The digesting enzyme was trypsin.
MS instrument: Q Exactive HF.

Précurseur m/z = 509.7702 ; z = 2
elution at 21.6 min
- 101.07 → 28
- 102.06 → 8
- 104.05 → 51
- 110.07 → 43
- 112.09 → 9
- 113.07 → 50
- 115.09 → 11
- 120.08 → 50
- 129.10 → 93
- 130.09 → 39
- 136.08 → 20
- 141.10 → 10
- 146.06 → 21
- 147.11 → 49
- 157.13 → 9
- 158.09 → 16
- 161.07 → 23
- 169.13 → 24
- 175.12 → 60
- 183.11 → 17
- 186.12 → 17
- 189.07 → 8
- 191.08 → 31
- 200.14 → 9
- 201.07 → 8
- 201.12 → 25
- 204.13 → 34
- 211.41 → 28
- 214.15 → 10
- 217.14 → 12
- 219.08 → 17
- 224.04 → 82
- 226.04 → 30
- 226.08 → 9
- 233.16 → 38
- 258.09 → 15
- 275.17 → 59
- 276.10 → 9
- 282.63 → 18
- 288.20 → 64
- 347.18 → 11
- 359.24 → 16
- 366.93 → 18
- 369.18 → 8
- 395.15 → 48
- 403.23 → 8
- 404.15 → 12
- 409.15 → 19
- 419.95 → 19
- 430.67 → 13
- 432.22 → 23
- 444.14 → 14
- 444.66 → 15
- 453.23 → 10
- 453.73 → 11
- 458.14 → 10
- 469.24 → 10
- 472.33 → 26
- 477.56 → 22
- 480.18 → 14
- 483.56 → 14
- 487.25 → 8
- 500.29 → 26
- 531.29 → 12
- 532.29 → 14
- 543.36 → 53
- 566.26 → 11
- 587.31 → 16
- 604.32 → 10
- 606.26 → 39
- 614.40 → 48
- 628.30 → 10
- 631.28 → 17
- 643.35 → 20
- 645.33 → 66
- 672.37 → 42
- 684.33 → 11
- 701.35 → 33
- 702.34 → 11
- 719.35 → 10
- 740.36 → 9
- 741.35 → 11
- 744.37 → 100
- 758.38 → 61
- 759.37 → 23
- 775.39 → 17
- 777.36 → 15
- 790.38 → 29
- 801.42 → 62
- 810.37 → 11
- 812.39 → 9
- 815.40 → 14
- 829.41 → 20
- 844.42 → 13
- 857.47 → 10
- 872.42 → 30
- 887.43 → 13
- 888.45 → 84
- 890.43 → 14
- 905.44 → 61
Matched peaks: 112.09 Imm-R-NH3, 120.08 Imm-F, 129.10 y1-H2O, 130.09 y1-NH3, 147.11 y1, 186.12 y2-H2O, 204.13 y2, 233.16 a2, 275.17 y3, 453.23 y8^2, 453.73 y8^2 isotope, 469.24 y5-H2O, 487.25 y5, 532.29 b4, 643.35 y6, 741.35 y7-NH3, 744.37 b6, 758.38 y7, 815.40 b7, 844.42 a8, 872.42 b8, 887.43 y8-H2O, 905.44 y8
Top hit: LFDRPDAGK (confidence 0.99)
Formula: C45H71N13O14
Bonds covered: 7 of 8
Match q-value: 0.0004
Order not shown by the fragments: P5-D6
Likely also present: MSGVNVQER [z=2] - 175.12 y1, 219.08 b2, 276.10 b3, 432.22 y3, 645.33 y5, 801.42 y7, 888.45 y8